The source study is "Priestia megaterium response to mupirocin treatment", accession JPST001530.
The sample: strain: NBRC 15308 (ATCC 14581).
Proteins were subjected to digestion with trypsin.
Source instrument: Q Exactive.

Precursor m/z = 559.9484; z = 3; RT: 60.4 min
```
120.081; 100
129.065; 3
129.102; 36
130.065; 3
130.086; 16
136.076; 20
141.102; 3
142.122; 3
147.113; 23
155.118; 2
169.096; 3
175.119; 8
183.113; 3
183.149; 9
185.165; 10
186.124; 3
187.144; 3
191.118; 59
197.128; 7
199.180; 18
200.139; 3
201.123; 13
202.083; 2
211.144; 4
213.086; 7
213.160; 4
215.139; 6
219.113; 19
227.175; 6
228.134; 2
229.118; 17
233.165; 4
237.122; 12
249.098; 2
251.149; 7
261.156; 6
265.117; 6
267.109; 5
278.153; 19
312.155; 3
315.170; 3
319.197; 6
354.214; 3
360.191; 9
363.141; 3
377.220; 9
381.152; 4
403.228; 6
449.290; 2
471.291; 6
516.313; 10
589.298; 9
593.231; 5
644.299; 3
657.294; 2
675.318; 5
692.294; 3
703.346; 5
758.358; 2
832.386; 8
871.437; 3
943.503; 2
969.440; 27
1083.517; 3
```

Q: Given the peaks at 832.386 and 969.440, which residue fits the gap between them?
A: For a gap of 137.054, the match is histidine (H), with residue mass 137.059.

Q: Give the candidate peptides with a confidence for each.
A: AFITYLHENPDVMK
Confidence in the match: very high, 99%
Could also be: none found

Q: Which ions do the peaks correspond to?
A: 147.113: y1, 278.153: y2, 377.220: y3, 589.298: y5, 703.346: y6, 832.386: y7, 969.440: y8, 219.113: b2, 129.102: y1-H2O, 130.086: y1-NH3, 360.191: y3-NH3, 191.118: a2, 187.144: internal IT-CO, 197.128: internal IT-H2O, 213.086: internal PD, 215.139: internal IT, 237.122: internal TY-CO, 249.098: internal HE-H2O, 251.149: internal LH, 265.117: internal TY, 267.109: internal HE, 312.155: internal PDV, 363.141: internal HEN-H2O, 381.152: internal HEN, 120.081: Imm-F, 136.076: Imm-Y